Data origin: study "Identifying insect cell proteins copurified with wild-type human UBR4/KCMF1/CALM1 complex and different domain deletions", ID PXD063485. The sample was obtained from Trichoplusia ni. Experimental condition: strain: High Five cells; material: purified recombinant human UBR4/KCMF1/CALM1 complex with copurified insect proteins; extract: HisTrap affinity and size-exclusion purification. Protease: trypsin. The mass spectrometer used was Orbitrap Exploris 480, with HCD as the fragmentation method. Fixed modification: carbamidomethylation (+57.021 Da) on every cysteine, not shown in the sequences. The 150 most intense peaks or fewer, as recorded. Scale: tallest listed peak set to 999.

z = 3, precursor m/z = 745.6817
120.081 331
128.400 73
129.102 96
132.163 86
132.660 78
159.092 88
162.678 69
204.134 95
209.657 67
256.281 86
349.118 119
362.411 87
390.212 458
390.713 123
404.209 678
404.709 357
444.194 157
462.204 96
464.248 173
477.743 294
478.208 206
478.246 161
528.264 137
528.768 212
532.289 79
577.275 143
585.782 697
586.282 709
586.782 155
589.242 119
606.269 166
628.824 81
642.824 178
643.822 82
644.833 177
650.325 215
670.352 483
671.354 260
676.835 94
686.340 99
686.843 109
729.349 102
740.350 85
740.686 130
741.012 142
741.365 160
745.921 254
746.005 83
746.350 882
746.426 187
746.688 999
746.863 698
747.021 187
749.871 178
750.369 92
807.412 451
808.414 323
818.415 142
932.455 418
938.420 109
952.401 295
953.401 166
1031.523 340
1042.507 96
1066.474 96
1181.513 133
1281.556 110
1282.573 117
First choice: IAREAEHFTDLSQMQCNGK
Confidence: firm
Chemical formula: C92H147N29O32S2
Precursor error: +1.1 ppm
Share of listed intensity explained: 44%
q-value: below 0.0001
From protein: protein O-GlcNAc transferase (LOC113498372, A0A7E5W1N0)
Protein positions: 630-648
Organism: Trichoplusia ni
Measured neutral mass: 2234.023 Da
Peak labels: 120.081 imm F; 129.102 y1-H2O; 204.134 y2; 404.209 b7(2+); 404.709 b7(2+) isotope; 477.743 b8(2+); 478.208 y4; 478.246 b8(2+) isotope; 528.264 b9(2+); 585.782 b10(2+); 586.282 b10(2+) isotope; 586.782 b10(2+) 2nd isotope; 589.242 y5-NH3; 606.269 y5; 670.352 b6; 671.354 b6 isotope; 676.835 b12-H2O(2+); 749.871 b13(2+); 750.369 b13(2+) isotope; 807.412 b7; 808.414 b7 isotope; 952.401 y8; 953.401 y8 isotope; 1281.556 y11